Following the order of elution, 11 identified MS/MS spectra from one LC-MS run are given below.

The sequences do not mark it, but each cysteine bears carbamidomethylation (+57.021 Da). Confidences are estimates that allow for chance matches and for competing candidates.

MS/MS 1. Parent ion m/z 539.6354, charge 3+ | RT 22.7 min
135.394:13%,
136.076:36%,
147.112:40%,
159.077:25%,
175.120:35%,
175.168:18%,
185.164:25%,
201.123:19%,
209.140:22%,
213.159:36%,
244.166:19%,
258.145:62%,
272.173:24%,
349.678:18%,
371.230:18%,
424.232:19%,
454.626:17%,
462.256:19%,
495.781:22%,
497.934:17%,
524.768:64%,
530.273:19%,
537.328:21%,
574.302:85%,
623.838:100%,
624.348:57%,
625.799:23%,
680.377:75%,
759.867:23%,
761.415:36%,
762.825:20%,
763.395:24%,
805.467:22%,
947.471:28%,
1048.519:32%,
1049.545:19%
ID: TGVLVVTGEHSPHRK
Certainty: 99%
Lower-ranked matches: none found
Calculated mass: 1615.8794 Da; Error: +3.0 ppm; Intensity explained: 63%; Backbone bonds with an ion: 10 of 14; Order not shown by the fragments: T1-G2, G8-E9, P12-R14
Interpreted peaks: y1 = 147.112, b2 = 159.077, internal-VL-CO = 185.164, internal-VT = 201.123, internal-VL = 213.159, b3 = 258.145, b4 = 371.230, y9^2 = 524.768, y4 = 537.328, y10^2 = 574.302, y11^2 = 623.838, y5 = 624.348, y12^2 = 680.377, y6 = 761.415, y8 = 947.471, y9 = 1048.519

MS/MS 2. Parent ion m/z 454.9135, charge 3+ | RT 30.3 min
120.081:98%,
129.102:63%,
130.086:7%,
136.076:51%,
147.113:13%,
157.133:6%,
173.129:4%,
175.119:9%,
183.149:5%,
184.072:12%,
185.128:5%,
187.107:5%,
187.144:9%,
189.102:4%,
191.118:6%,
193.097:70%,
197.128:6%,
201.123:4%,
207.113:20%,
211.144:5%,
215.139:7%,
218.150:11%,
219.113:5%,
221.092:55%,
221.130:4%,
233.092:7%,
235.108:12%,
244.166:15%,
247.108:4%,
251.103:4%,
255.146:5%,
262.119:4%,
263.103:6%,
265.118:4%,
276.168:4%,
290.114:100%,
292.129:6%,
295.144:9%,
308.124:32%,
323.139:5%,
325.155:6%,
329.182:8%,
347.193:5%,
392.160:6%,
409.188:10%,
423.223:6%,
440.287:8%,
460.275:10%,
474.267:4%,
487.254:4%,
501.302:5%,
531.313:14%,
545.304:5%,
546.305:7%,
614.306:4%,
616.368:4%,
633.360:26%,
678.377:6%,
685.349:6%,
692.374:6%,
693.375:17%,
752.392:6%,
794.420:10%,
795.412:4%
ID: VKGEAEAFAIEAK
Certainty: 99%
Lower-ranked matches: none found
Calculated mass: 1361.7191 Da; Error: -0.3 ppm; Intensity explained: 29%; Backbone bonds with an ion: 7 of 12; Order not shown by the fragments: V1-E6
Interpreted peaks: F immonium = 120.081, y1-H2O = 129.102, y1-NH3 = 130.086, y1 = 147.113, y2-NH3 = 201.123, b2-NH3 = 211.144, y2 = 218.150, y3-H2O = 329.182, y3 = 347.193, y4 = 460.275, y5 = 531.313, b6 = 614.306, y6 = 678.377, b7 = 685.349

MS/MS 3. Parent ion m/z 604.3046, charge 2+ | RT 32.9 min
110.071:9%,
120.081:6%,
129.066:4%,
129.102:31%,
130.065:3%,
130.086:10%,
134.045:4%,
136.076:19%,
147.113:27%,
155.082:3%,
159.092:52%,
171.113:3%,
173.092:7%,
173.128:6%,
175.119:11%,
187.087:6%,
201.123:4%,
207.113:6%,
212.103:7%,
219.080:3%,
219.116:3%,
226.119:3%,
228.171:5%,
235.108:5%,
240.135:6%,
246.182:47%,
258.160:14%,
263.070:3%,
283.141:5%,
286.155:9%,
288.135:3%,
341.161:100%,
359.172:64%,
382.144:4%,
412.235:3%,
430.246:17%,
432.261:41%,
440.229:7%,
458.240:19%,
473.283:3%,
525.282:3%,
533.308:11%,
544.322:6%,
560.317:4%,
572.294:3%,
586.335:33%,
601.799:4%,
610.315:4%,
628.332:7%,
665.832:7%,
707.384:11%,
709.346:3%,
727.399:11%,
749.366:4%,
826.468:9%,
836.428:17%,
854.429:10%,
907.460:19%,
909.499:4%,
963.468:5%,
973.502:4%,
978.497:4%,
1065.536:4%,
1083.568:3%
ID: GATAAEYAANLR
Certainty: 90%
Lower-ranked matches: none found
Calculated mass: 1206.5993 Da; Error: -3.8 ppm; Intensity explained: 14%; Backbone bonds with an ion: 8 of 11; Order not shown by the fragments: G1-A2, A9-L11
Interpreted peaks: b2 = 129.066, Y immonium = 136.076, y1 = 175.119, b3-H2O = 212.103, b4-H2O = 283.141, y4 = 473.283, y5 = 544.322, y6 = 707.384, y7 = 836.428, y8 = 907.460, y9 = 978.497

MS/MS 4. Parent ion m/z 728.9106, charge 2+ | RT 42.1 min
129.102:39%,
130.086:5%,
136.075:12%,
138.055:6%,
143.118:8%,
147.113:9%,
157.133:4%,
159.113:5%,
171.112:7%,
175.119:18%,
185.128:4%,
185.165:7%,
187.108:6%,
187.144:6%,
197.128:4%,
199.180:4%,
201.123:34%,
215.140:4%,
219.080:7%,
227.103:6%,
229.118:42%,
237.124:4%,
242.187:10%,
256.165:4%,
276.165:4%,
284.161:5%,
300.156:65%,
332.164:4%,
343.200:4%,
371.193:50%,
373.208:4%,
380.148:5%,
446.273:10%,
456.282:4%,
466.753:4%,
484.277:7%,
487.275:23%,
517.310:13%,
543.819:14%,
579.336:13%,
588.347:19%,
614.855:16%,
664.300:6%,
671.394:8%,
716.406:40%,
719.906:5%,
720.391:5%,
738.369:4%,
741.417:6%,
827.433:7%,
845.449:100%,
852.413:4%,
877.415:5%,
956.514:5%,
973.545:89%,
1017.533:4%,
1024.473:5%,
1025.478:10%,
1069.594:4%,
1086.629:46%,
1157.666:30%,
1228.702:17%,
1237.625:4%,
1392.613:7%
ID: DLAALKEQAAGLTR
Certainty: 99%
Lower-ranked matches: none found
Calculated mass: 1455.8045 Da; Error: +1.4 ppm; Intensity explained: 81%; Backbone bonds with an ion: 12 of 13; Order not shown by the fragments: G11-L12
Interpreted peaks: internal-GL-CO = 143.118, internal-LA-CO = 157.133, internal-GL = 171.112, y1 = 175.119, internal-LA = 185.128, internal-LT-CO = 187.144, internal-LT-H2O = 197.128, a2 = 201.123, internal-LT = 215.140, b2 = 229.118, internal-LK = 242.187, internal-LAA = 256.165, y2 = 276.165, b3 = 300.156, a4 = 343.200, b4 = 371.193, y4 = 446.273, a5 = 456.282, b5 = 484.277, y9^2 = 487.275, y5 = 517.310, y10^2 = 543.819, y11^2 = 579.336, y6 = 588.347, y12^2 = 614.855, y13^2 = 671.394, y7 = 716.406, parent-H2O^2 = 719.906, parent-NH3^2 = 720.391, b7 = 741.417, y8-H2O = 827.433, y8 = 845.449, y9-NH3 = 956.514, y9 = 973.545, y10-NH3 = 1069.594, y10 = 1086.629, y11 = 1157.666, y12 = 1228.702

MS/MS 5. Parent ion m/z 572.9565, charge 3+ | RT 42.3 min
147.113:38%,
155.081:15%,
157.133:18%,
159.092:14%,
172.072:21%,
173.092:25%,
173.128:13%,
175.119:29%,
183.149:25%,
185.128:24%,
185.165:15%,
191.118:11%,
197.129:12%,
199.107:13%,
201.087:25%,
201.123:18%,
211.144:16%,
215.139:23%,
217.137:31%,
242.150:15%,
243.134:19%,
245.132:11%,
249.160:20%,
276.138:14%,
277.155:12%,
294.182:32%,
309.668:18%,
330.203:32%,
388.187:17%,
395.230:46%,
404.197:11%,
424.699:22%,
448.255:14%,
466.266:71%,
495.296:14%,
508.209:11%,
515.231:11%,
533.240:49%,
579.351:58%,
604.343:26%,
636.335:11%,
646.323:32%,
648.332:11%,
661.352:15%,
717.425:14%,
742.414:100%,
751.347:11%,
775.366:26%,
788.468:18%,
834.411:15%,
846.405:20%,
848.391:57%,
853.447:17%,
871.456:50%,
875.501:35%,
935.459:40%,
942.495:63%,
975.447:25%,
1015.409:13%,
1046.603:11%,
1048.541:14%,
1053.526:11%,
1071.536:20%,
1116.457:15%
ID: M(ox)KQELEAEYLATFK
Certainty: 99%
Lower-ranked matches: none found
Calculated mass: 1715.8440 Da; Error: +2.1 ppm; Intensity explained: 58%; Backbone bonds with an ion: 12 of 13; Order not shown by the fragments: M1-K2
Interpreted peaks: y1 = 147.113, internal-AT-H2O = 155.081, internal-LA-CO = 157.133, internal-AT = 173.092, internal-LA = 185.128, internal-EA = 201.087, internal-EL-CO = 215.139, internal-EL = 243.134, b2 = 276.138, y2-NH3 = 277.155, y2 = 294.182, b6^2 = 388.187, y3 = 395.230, b3 = 404.197, y4-H2O = 448.255, y4 = 466.266, b4-H2O = 515.231, b4 = 533.240, y5 = 579.351, b5 = 646.323, y11-H2O^2 = 648.332, y6 = 742.414, b6 = 775.366, b7 = 846.405, y7-H2O = 853.447, y7 = 871.456, y8 = 942.495, b8 = 975.447, y9-H2O = 1053.526, y9 = 1071.536

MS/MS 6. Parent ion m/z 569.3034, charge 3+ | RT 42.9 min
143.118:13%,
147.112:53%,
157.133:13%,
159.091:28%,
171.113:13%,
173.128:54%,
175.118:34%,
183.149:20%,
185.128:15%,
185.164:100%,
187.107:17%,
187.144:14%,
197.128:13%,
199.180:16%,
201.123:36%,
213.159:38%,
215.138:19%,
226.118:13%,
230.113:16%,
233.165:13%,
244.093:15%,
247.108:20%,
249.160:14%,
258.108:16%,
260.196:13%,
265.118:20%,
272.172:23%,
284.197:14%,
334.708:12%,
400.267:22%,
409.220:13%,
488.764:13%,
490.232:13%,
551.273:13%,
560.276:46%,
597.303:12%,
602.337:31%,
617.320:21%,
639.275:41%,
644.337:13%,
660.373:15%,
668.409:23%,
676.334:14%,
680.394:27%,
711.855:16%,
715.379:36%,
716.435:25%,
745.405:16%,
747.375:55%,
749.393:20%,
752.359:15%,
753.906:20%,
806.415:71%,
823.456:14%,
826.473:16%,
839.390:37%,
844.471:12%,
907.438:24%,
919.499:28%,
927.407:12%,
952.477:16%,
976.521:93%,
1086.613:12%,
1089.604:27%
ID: VIAADM(ox)LGLGFSDKPR
Certainty: 99%
Lower-ranked matches: none found
Calculated mass: 1704.8869 Da; Error: +0.9 ppm; Intensity explained: 40%; Backbone bonds with an ion: 11 of 15; Order not shown by the fragments: V1-I2, D5-M6, F11-D13
Interpreted peaks: y1 = 175.118, a2 = 185.164, b2 = 213.159, internal-AAD = 258.108, y2 = 272.172, b3 = 284.197, y3 = 400.267, y9^2 = 488.764, y12-CH4SO^2 = 644.337, y12^2 = 676.334, y13^2 = 711.855, y14-CH4SO^2 = 715.379, y14^2 = 747.375, y6 = 749.393, y7 = 806.415, y8 = 919.499, y9 = 976.521, y10 = 1089.604

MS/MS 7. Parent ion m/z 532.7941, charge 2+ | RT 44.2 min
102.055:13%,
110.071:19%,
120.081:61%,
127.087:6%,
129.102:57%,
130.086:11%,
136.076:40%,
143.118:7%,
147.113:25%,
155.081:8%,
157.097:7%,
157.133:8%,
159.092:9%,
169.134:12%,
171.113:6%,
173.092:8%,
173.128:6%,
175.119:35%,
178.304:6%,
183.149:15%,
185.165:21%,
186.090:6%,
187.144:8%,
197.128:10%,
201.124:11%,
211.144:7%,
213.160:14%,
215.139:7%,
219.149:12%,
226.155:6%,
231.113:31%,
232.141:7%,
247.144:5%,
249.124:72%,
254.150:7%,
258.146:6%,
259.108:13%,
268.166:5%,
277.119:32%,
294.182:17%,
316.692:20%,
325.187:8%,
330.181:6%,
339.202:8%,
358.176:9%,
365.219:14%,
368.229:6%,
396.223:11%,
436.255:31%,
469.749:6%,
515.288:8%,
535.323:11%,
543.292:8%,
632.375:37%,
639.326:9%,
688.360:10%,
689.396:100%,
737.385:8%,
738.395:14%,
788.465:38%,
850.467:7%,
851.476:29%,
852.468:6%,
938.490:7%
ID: EFVGPVAAFK
Certainty: 99%
Lower-ranked matches: none found
Calculated mass: 1063.5702 Da; Error: +3.2 ppm; Intensity explained: 62%; Backbone bonds with an ion: 8 of 9; Order not shown by the fragments: E1-F2
Interpreted peaks: a1 = 102.055, F immonium = 120.081, internal-GP-CO = 127.087, y1-H2O = 129.102, y1-NH3 = 130.086, internal-VA-CO = 143.118, y1 = 147.113, internal-GP = 155.081, internal-VG = 157.097, internal-PV-CO = 169.134, internal-VA = 171.113, internal-PV = 197.128, internal-FV-CO = 219.149, internal-FV = 247.144, a2 = 249.124, internal-VGP = 254.150, b2-H2O = 259.108, y5^2 = 268.166, b2 = 277.119, y2 = 294.182, y6^2 = 316.692, internal-GPVA = 325.187, internal-PVAA = 339.202, b3-H2O = 358.176, y3 = 365.219, y4 = 436.255, y5 = 535.323, y6 = 632.375, y7 = 689.396, y8 = 788.465

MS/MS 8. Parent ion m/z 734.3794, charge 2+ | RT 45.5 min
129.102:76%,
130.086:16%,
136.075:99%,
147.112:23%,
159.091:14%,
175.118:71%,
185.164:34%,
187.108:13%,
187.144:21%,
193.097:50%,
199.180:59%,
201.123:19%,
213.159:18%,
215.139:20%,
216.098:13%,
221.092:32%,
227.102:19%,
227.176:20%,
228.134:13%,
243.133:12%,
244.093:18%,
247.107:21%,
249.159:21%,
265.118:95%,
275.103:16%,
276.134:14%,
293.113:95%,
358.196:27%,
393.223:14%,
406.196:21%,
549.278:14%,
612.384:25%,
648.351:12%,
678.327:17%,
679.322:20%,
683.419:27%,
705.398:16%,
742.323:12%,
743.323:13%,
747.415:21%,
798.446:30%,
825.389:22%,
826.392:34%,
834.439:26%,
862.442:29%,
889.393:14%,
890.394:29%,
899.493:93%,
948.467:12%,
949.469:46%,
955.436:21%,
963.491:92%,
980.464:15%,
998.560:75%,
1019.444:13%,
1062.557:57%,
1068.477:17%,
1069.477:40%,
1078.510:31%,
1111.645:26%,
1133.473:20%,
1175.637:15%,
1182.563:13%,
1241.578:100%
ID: EYIVTDVM(ox)IVNR
Certainty: 99%
Lower-ranked matches: none found
Calculated mass: 1466.7439 Da; Error: +0.2 ppm; Intensity explained: 43%; Backbone bonds with an ion: 7 of 11; Order not shown by the fragments: E1-Y2, M8-N11
Interpreted peaks: Y immonium = 136.075, y1 = 175.118, a2 = 265.118, b2-H2O = 275.103, b2 = 293.113, b3 = 406.196, y5 = 648.351, y6-CH4SO = 683.419, y6 = 747.415, y7-CH4SO = 798.446, y7 = 862.442, y8-CH4SO = 899.493, y8 = 963.491, y9-CH4SO = 998.560, y9 = 1062.557, y10-CH4SO = 1111.645, y10 = 1175.637

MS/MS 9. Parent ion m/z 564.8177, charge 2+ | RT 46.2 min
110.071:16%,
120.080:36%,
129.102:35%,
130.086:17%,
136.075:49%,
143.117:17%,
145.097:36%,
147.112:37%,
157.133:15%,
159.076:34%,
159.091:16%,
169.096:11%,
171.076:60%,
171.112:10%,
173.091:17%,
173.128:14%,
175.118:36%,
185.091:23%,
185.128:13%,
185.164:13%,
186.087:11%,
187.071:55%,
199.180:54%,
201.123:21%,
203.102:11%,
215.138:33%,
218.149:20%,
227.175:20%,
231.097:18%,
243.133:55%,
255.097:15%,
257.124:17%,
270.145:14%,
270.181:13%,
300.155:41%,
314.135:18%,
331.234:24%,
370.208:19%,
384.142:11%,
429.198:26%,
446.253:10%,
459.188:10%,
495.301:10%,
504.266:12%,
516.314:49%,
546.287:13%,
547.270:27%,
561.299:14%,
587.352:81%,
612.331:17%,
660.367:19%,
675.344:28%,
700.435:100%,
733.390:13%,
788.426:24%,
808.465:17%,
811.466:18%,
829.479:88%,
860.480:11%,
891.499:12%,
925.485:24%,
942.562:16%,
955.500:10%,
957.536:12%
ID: DALELAGQIAK
Certainty: 99%
Lower-ranked matches: none found
Calculated mass: 1127.6186 Da; Error: +2.0 ppm; Intensity explained: 43%; Backbone bonds with an ion: 8 of 10; Order not shown by the fragments: D1-A2, G7-Q8
Interpreted peaks: y1-H2O = 129.102, y1-NH3 = 130.086, y1 = 147.112, a2 = 159.076, b2 = 187.071, y2-NH3 = 201.123, y2 = 218.149, internal-AGQ = 257.124, b3 = 300.155, y3 = 331.234, internal-LAGQ = 370.208, b4 = 429.198, y5 = 516.314, y6 = 587.352, y7 = 700.435, y8-H2O = 811.466, y8 = 829.479, y9 = 942.562

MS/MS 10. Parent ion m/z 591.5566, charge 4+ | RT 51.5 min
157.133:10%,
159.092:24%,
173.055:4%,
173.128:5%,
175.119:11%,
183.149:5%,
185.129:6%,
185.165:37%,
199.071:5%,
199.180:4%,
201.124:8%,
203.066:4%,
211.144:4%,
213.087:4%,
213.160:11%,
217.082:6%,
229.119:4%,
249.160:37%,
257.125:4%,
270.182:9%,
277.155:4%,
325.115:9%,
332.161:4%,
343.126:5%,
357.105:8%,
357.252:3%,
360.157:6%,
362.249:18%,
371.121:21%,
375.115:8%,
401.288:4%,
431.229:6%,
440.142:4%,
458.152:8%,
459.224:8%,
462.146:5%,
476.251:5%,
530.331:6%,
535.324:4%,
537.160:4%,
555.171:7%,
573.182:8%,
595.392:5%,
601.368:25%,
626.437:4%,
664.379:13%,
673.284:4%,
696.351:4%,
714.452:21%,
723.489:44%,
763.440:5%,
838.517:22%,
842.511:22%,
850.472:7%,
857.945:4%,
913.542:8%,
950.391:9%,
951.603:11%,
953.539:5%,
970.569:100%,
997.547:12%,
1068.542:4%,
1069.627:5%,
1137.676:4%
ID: YIDEKDGQYNWLDPLRPIK
Certainty: 90%
Lower-ranked matches: none found
Calculated mass: 2362.1957 Da; Error: +0.7 ppm; Intensity explained: 26%; Backbone bonds with an ion: 8 of 18; Order not shown by the fragments: Y1-I2, D3-K5, D6-N10, L15-R16, P17-K19
Interpreted peaks: W immonium = 159.092, a2 = 249.160, b2 = 277.155, y3 = 357.252, y6^2 = 362.249, y5 = 626.437, y17^3 = 696.351, y6 = 723.489, y7 = 838.517, y14^2 = 857.945, y8 = 951.603, y9 = 1137.676

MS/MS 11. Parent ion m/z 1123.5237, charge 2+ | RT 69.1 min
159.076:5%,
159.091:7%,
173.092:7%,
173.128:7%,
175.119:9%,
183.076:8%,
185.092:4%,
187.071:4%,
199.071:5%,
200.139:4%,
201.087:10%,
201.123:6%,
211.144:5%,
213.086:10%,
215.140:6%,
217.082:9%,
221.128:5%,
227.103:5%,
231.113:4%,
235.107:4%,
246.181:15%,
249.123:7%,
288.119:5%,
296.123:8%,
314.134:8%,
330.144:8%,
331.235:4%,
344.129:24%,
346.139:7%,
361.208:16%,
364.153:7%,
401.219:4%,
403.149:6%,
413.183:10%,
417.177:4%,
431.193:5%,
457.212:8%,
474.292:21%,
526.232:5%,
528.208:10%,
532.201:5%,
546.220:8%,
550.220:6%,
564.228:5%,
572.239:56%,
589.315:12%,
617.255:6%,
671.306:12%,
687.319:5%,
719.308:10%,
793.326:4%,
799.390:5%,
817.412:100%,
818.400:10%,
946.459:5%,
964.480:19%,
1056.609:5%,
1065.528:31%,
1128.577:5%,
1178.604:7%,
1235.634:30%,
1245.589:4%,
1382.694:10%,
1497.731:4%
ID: EAFTDADNFGITFPMDLDVK
Certainty: 99%
Lower-ranked matches: none found
Calculated mass: 2245.0249 Da; Error: +3.5 ppm; Intensity explained: 71%; Backbone bonds with an ion: 12 of 19; Order not shown by the fragments: E1-A2, F3-D5, A6-N8, P14-M15, V19-K20
Interpreted peaks: internal-DA-CO = 159.076, a2 = 173.092, b2-H2O = 183.076, internal-DA = 187.071, internal-TD-H2O = 199.071, b2 = 201.087, internal-IT = 215.140, internal-TD = 217.082, internal-FT-CO = 221.128, internal-FT-H2O = 231.113, y2 = 246.181, internal-FT = 249.123, internal-TDA = 288.119, b3-H2O = 330.144, internal-PMD = 344.129, y3 = 361.208, internal-TDAD = 403.149, b4-H2O = 431.193, internal-PMDL = 457.212, y4 = 474.292, b5-H2O = 546.220, b5 = 564.228, internal-PMDLD = 572.239, y5 = 589.315, b6-H2O = 617.255, internal-PMDLDV = 671.306, y7 = 817.412, y8 = 964.480, y9 = 1065.528, y10 = 1178.604, y11 = 1235.634, y12 = 1382.694

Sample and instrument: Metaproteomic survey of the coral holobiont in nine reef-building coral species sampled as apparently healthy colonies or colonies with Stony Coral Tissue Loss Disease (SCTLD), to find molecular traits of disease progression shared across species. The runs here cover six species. Conditions of this sample: organism: Meandrina meandrites; material: coral nubbin (tissue with skeleton). Digestion: trypsin. These spectra were measured on Orbitrap Fusion Lumos.